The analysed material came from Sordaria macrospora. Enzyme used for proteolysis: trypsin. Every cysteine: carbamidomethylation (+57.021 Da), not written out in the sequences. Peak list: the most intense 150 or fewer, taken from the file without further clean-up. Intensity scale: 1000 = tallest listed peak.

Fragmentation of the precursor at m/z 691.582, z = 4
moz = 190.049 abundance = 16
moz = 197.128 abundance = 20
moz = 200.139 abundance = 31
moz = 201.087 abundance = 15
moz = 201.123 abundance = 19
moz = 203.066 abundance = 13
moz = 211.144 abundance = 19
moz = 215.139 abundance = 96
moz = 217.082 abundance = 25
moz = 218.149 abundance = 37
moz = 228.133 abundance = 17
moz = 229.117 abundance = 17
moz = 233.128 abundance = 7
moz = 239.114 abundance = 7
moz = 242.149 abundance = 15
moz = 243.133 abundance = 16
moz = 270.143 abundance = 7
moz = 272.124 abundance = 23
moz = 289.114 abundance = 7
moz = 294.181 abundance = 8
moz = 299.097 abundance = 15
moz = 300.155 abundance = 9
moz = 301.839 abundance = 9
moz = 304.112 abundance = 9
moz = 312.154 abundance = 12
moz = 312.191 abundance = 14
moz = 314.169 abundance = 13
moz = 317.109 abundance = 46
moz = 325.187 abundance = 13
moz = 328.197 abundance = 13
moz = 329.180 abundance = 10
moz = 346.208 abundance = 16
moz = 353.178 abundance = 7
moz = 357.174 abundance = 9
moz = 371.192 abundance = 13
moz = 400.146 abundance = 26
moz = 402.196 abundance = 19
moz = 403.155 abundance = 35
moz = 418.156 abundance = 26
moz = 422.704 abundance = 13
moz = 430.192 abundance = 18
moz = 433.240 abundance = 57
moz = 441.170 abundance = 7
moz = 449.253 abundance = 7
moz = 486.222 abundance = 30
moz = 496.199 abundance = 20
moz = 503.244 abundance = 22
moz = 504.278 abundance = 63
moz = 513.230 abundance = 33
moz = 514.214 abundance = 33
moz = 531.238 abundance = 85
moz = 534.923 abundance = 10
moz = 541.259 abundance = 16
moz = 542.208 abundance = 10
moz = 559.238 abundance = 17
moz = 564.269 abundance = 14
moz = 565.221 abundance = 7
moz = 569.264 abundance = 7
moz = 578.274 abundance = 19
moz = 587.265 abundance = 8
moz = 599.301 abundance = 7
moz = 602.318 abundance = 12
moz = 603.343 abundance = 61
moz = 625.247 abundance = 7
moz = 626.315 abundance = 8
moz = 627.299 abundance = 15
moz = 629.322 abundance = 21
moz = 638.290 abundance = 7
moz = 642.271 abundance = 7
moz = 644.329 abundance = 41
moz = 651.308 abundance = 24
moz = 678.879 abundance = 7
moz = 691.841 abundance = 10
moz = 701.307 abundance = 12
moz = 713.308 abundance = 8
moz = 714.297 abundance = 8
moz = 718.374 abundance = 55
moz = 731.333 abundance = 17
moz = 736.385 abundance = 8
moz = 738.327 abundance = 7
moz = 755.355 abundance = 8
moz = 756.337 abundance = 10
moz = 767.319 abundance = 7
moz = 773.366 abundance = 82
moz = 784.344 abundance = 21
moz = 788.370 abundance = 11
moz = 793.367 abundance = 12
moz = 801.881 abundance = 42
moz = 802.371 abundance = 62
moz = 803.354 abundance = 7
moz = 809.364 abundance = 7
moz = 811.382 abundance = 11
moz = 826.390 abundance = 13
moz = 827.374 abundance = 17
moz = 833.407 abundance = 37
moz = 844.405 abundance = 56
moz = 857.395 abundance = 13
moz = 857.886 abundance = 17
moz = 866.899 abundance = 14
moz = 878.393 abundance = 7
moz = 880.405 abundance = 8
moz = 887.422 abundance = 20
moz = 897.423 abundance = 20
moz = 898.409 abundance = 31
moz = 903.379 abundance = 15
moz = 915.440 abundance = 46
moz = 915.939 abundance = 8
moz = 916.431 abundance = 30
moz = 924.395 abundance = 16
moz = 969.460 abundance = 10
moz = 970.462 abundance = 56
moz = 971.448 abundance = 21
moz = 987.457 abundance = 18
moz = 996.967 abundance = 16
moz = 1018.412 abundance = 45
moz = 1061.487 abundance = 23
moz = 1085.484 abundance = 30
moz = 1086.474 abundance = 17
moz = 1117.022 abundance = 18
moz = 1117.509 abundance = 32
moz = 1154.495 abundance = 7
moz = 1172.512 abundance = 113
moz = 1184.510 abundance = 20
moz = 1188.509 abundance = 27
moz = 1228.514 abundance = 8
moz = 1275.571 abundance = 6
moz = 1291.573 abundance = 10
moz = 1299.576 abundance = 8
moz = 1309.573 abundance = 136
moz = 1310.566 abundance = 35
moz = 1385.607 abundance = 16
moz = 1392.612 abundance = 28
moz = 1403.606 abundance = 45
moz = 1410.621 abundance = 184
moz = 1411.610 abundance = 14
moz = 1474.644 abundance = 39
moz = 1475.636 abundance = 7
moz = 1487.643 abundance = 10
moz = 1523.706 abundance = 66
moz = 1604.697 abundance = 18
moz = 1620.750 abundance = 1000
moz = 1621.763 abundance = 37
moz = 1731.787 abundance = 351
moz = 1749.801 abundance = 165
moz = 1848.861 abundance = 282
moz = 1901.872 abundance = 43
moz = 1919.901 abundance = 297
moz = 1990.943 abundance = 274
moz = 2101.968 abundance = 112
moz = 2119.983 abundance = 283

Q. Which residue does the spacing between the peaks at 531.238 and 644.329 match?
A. Here the gap is 113.091, a match for leucine or isoleucine (L/I) with its residue mass of 113.084.

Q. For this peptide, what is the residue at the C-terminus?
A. K = lysine.

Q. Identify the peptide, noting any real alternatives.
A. ITDSNIEAAVEPLTHSDHDDVASQAK
Match confidence: 99%
Competing matches: none

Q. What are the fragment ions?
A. 218.149 is y2, 346.208 is y3, 433.240 is y4, 504.278 is y5, 603.343 is y6, 718.374 is y7, 833.407 is y8, 970.462 is y9, 1085.484 is y10, 1172.512 is y11, 1309.573 is y12, 1410.621 is y13, 1523.706 is y14, 1620.750 is y15, 1749.801 is y16, 1848.861 is y17, 1919.901 is y18, 1990.943 is y19, 2119.983 is y20, 1117.022 is y21^2+, 215.139 is b2, 531.238 is b5, 644.329 is b6, 773.366 is b7, 844.405 is b8, 915.440 is b9, 897.423 is b17^2+, 200.139 is y2-H2O, 201.123 is y2-NH3, 328.197 is y3-H2O, 329.180 is y3-NH3, 1154.495 is y11-H2O, 1291.573 is y12-H2O, 1392.612 is y13-H2O, 801.881 is y15-H2O^2+, 802.371 is y15-NH3^2+, 1731.787 is y16-H2O, 866.899 is y16-NH3^2+, 916.431 is y17-NH3^2+, 1901.872 is y18-H2O, 987.457 is y19-NH3^2+, 2101.968 is y20-H2O, 197.128 is b2-H2O, 312.154 is b3-H2O, 513.230 is b5-H2O, 514.214 is b5-NH3, 626.315 is b6-H2O, 627.299 is b6-NH3, 755.355 is b7-H2O, 756.337 is b7-NH3, 826.390 is b8-H2O, 827.374 is b8-NH3, 898.409 is b9-NH3, 503.244 is a5, 201.087 is internal EA, 203.066 is internal DS, 211.144 is internal PL, 217.082 is internal TD, 228.133 is internal NI, 229.117 is internal VE, 239.114 is internal TH, 242.149 is internal AAV, 243.133 is internal IE, 272.124 is internal EAA, 294.181 is internal PLT-H2O, 299.097 is internal DSN-H2O, 300.155 is internal AVE, 304.112 is internal TDS, 312.191 is internal PLT, 314.169 is internal IEA, 317.109 is internal DSN, 357.174 is internal NIE, 371.192 is internal EAAV, 418.156 is internal TDSN, 430.192 is internal DSNI, 441.170 is internal THSD, 449.253 is internal PLTH, 651.308 is internal PLTHSD, 1310.566 is y12 isotope, 1621.763 is y15 isotope

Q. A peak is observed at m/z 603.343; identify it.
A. For m/z 603.343, the assignment is y6: the last 6 residues (VASQAK), charge 1+.

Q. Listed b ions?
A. b2, b5, b6, b7, b8, b9 and b17.

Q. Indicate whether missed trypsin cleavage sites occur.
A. There are none.

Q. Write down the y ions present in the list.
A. y2, y3, y4, y5, y6, y7, y8, y9, y10, y11, y12, y13, y14, y15, y16, y17, y18, y19, y20 and y21.